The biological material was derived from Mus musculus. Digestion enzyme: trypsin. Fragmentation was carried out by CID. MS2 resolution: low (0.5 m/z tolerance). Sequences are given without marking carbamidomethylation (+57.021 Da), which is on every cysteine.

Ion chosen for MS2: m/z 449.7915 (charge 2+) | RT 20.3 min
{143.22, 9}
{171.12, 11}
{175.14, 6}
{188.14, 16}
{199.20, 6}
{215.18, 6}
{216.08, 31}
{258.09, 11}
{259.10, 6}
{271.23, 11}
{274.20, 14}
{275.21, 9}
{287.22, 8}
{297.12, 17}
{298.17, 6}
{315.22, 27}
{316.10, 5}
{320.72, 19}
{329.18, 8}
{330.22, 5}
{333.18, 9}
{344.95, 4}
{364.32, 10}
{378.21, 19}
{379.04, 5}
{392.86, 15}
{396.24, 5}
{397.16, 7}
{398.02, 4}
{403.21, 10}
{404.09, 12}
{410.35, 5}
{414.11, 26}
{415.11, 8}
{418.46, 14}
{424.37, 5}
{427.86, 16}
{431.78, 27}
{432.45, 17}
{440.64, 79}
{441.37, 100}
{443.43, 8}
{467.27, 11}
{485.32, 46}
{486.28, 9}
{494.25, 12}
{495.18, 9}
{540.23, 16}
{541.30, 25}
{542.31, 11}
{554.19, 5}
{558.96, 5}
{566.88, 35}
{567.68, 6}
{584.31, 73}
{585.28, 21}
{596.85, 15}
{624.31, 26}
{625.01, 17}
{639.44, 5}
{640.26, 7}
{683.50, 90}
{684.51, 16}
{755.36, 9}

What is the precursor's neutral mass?
A neutral mass of 897.568 Da follows from (m/z − 1.00728) × 2.

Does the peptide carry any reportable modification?
Yes, it carries a heavy SILAC label on K7 and a heavy SILAC label on K8.

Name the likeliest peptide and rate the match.
- NTVVPTK(+6)K(+6) - 0.99

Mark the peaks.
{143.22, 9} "?"
{171.12, 11} "?"
{175.14, 6} "?"
{188.14, 16} "a2"
{199.20, 6} "b2-NH3"
{215.18, 6} "?"
{216.08, 31} "b2"
{258.09, 11} "?"
{259.10, 6} "?"
{271.23, 11} "?"
{274.20, 14} "?"
{275.21, 9} "?"
{287.22, 8} "y2 or a3"
{297.12, 17} "b3-H2O"
{298.17, 6} "?"
{315.22, 27} "b3"
{316.10, 5} "?"
{320.72, 19} "?"
{329.18, 8} "?"
{330.22, 5} "?"
{333.18, 9} "?"
{344.95, 4} "?"
{364.32, 10} "?"
{378.21, 19} "?"
{379.04, 5} "?"
{392.86, 15} "y7++"
{396.24, 5} "b4-H2O"
{397.16, 7} "b4-NH3"
{398.02, 4} "?"
{403.21, 10} "?"
{404.09, 12} "?"
{410.35, 5} "?"
{414.11, 26} "b4"
{415.11, 8} "b4 13C"
{418.46, 14} "?"
{424.37, 5} "?"
{427.86, 16} "?"
{431.78, 27} "?"
{432.45, 17} "?"
{440.64, 79} "precursor-H2O++"
{441.37, 100} "?"
{443.43, 8} "?"
{467.27, 11} "y4-H2O"
{485.32, 46} "y4"
{486.28, 9} "y4 13C"
{494.25, 12} "b5-NH3"
{495.18, 9} "?"
{540.23, 16} "?"
{541.30, 25} "?"
{542.31, 11} "?"
{554.19, 5} "?"
{558.96, 5} "?"
{566.88, 35} "?"
{567.68, 6} "?"
{584.31, 73} "y5"
{585.28, 21} "y5 13C"
{596.85, 15} "?"
{624.31, 26} "?"
{625.01, 17} "?"
{639.44, 5} "?"
{640.26, 7} "?"
{683.50, 90} "y6"
{684.51, 16} "y6 13C"
{755.36, 9} "?"